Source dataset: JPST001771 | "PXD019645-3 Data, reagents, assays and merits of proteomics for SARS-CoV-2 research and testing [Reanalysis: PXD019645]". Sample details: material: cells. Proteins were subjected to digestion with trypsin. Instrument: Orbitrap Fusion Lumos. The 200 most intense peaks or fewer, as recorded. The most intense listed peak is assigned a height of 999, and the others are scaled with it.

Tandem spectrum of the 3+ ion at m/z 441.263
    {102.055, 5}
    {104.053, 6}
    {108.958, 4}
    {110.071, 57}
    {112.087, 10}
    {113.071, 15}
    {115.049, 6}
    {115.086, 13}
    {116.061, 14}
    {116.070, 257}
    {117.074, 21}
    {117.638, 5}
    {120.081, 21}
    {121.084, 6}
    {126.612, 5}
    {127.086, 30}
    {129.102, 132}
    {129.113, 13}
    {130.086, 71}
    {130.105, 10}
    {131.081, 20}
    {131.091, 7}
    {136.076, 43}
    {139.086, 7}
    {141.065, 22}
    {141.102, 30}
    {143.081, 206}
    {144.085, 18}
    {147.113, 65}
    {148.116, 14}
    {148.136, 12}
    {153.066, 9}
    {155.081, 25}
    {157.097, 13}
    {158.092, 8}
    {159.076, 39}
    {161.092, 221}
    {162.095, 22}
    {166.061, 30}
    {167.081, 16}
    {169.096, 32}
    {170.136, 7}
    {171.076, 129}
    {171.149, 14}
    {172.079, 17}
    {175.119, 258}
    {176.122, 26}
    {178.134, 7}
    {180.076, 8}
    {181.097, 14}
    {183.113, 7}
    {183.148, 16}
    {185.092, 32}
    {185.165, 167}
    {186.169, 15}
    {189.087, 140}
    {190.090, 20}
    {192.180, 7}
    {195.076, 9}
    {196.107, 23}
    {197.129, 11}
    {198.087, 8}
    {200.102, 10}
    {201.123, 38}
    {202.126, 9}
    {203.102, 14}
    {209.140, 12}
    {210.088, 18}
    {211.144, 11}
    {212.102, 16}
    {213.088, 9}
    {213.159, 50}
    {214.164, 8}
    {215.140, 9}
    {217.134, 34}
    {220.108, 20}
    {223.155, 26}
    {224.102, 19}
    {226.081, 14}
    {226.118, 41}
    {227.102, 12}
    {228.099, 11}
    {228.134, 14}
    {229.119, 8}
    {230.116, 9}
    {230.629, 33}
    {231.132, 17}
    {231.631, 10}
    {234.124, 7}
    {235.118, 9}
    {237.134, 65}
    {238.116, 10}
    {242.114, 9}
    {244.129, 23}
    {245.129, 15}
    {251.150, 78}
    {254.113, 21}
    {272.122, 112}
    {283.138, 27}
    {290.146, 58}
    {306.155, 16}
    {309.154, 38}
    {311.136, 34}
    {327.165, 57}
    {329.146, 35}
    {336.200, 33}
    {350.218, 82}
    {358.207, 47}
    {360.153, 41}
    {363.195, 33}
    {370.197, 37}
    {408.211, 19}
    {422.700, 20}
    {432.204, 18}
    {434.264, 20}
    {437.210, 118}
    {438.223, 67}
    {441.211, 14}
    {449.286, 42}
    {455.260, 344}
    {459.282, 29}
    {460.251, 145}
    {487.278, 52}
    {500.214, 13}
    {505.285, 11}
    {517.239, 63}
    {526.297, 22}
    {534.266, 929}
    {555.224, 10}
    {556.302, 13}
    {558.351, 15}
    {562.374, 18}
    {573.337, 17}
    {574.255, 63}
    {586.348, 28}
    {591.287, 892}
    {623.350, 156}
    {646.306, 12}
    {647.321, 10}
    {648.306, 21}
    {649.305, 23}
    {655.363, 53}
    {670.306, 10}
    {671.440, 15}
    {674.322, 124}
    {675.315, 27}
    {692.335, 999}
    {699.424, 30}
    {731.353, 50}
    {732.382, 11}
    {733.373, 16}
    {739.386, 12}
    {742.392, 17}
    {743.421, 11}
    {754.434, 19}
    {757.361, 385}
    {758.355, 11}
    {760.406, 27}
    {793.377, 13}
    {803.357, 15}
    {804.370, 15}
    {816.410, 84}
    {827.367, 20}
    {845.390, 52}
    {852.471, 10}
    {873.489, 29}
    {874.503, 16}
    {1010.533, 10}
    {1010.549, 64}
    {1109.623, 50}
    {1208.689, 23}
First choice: IVVHLHPAPPNK
Estimated probability: 99%
Close rivals: none close
Modifications: none; Formula: C62H100N18O14; Calculated monoisotopic mass: 1320.7666 Da; Share of listed intensity explained: 17%; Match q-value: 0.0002; Measured neutral mass: 1320.767 Da
Fragment ions: y1 +K at 147.11, y2++ +N at 131.08, y3 +P at 358.21, y4 +P at 455.26, y4++ at 228.13, y5 +A at 526.30, y6 +P at 623.35, y7 +H at 760.41, y8 +L at 873.49, y9 +H at 1010.55, y10 +V at 1109.62, y11 +V at 1208.69, b2 +IV at 213.16, b4 +VH at 449.29, b5 +L at 562.37, b6 +H at 699.42, b6++ at 350.22, b8++ +PA at 434.26, y1-H2O at 129.10, y1-NH3 at 130.09, y2-NH3 at 244.13, a2 at 185.17, immonium H at 110.07, y1-H2O isotope at 130.11, y1-NH3 isotope at 131.09, y1 isotope at 148.12, a2 isotope at 186.17, b2 isotope at 214.16